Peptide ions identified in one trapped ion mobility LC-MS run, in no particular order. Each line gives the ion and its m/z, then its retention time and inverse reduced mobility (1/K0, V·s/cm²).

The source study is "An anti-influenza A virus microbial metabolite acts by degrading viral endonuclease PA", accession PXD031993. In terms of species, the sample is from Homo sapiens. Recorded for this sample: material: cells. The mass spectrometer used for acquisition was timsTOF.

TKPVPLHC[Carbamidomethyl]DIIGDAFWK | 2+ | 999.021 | 54.6 min | 1.196
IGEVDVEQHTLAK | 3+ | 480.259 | 24.7 min | 0.795
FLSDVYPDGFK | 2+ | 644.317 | 53.7 min | 0.940
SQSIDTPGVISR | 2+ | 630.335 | 27.0 min | 0.932
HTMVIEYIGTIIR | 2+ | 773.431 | 67.9 min | 1.052
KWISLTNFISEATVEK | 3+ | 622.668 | 72.2 min | 0.836
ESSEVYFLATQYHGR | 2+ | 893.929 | 44.6 min | 1.141
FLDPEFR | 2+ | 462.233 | 41.6 min | 0.840
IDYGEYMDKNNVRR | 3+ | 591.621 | 23.4 min | 0.854
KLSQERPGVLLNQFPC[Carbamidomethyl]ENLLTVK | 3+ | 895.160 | 61.6 min | 1.008
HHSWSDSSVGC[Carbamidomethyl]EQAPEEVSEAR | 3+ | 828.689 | 22.0 min | 0.937
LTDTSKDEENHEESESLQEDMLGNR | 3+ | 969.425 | 30.0 min | 1.022
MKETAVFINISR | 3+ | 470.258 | 41.4 min | 0.814
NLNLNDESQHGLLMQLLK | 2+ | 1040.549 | 71.1 min | 1.225
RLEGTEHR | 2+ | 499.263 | 0.4 min | 0.850
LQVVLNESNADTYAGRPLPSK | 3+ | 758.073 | 41.7 min | 0.995
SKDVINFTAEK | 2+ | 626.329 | 24.0 min | 0.952
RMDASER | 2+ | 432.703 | 2.8 min | 0.803
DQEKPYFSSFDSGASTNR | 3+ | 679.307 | 35.0 min | 0.982
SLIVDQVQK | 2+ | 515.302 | 27.4 min | 0.856
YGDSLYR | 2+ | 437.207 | 17.5 min | 0.790
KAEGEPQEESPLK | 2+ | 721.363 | 11.0 min | 0.979
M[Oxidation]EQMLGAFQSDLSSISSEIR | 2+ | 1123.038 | 80.3 min | 1.257
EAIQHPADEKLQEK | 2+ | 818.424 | 8.5 min | 1.064
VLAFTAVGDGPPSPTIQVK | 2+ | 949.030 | 62.3 min | 1.171
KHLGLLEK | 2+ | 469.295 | 11.2 min | 0.836
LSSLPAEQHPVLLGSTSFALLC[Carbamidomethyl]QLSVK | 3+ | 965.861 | 81.9 min | 1.066
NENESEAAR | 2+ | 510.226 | 3.5 min | 0.840
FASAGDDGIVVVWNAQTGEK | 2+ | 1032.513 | 60.4 min | 1.207
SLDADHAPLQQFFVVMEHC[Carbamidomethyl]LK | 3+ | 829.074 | 82.7 min | 1.075
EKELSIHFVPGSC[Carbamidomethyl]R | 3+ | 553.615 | 32.0 min | 0.820
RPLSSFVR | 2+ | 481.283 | 19.5 min | 0.841
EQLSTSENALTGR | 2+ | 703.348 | 23.9 min | 0.995
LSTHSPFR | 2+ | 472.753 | 14.2 min | 0.836
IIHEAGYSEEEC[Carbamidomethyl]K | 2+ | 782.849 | 10.4 min | 1.023
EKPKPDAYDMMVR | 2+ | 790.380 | 22.9 min | 1.031
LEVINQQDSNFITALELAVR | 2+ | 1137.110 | 87.9 min | 1.233
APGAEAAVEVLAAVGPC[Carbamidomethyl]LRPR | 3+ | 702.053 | 74.4 min | 1.010
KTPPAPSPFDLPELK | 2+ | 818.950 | 55.9 min | 1.074
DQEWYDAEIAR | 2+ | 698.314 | 45.6 min | 0.985
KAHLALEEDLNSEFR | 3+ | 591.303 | 39.5 min | 0.867
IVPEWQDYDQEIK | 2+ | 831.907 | 51.8 min | 1.076
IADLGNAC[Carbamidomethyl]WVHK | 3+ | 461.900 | 34.1 min | 0.799
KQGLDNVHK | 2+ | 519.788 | 6.8 min | 0.853
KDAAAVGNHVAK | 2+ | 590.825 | 6.7 min | 0.901
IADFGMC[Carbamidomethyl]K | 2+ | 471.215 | 28.0 min | 0.800
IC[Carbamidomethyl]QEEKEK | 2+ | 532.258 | 1.0 min | 0.872
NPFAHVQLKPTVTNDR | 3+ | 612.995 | 30.8 min | 0.873
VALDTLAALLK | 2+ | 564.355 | 79.9 min | 0.905
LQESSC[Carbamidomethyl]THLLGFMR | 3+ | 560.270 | 47.0 min | 0.812